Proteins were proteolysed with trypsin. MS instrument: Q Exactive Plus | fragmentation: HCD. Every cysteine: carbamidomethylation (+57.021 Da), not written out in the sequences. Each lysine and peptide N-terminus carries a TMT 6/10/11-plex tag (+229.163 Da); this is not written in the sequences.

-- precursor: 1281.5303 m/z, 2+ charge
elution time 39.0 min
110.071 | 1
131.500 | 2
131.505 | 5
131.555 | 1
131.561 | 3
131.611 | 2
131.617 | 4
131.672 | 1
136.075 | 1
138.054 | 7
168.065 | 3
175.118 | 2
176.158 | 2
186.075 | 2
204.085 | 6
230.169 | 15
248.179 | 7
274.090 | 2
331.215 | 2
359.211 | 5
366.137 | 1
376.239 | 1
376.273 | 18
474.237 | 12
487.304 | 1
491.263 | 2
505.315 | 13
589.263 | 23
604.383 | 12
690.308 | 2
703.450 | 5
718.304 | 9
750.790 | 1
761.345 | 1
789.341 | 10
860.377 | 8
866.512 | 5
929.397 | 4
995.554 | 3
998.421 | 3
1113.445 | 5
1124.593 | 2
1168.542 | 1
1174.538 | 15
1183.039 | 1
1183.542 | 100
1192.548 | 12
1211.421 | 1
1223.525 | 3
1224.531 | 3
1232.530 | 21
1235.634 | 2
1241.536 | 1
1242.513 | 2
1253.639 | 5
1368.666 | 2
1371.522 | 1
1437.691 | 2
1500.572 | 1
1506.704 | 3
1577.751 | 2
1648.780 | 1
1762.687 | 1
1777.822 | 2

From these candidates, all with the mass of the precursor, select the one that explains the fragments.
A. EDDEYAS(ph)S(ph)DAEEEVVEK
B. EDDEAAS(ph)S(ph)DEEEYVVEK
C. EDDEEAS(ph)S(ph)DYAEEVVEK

EDDEAAS(ph)S(ph)DEEEYVVEK, labeled B. b and y ion matches: 8 for A, 15 for B and 8 for C.

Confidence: secure, 99%
Assigned peaks: {"136.075": "Y immonium", "230.169": "cleaved tag", "331.215": "a1", "359.211": "b1", "376.273": "y1", "474.237": "b2", "487.304": "y2-H2O", "505.315": "y2", "589.263": "b3", "604.383": "y3", "690.308": "a4", "703.450": "y4", "718.304": "b4", "761.345": "a5", "789.341": "b5", "860.377": "b6", "866.512": "y5", "929.397": "b7-H3PO4", "995.554": "y6", "1124.593": "y7", "1211.421": "b9-H3PO4", "1232.530": "p-H3PO4++", "1235.634": "y8-H2O", "1253.639": "y8", "1368.666": "y9", "1437.691": "y10-H3PO4"}